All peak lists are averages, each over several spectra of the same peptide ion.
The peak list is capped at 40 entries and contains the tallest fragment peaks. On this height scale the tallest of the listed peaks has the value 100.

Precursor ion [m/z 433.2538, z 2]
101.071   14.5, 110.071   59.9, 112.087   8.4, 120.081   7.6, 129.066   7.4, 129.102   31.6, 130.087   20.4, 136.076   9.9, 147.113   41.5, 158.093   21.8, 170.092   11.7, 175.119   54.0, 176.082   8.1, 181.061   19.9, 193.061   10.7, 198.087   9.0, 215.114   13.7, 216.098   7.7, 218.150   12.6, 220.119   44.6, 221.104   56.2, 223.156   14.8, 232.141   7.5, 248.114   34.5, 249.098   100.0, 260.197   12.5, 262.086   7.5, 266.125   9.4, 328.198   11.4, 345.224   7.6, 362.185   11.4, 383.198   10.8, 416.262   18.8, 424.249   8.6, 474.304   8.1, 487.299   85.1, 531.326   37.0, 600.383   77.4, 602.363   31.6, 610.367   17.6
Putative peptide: QHIAALGR (confident, 99%)
PTMs: none
Formula: C37H64N14O10
Theoretical neutral mass: 864.4930 Da
Bonds covered: 6 of 7
Order not fixed by the main ion series: Q1-H2
Explained peaks: y1 at 175.119 | y2 at 232.141 | y3 at 345.224 | y4 at 416.262 | y5 at 487.299 | y6 at 600.383 | b2 at 266.125 | y1-NH3 at 158.093 | y2-NH3 at 215.114 | y3-NH3 at 328.198 | b2-H2O at 248.114 | b2-NH3 at 249.098 | b3-NH3 at 362.185 | a1 at 101.071 | p-H2O 2+ at 424.249 | Imm-H at 110.071 | Imm-R-NH3 at 112.087

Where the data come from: The sample analysed here came from Escherichia coli. Fragmented by HCD.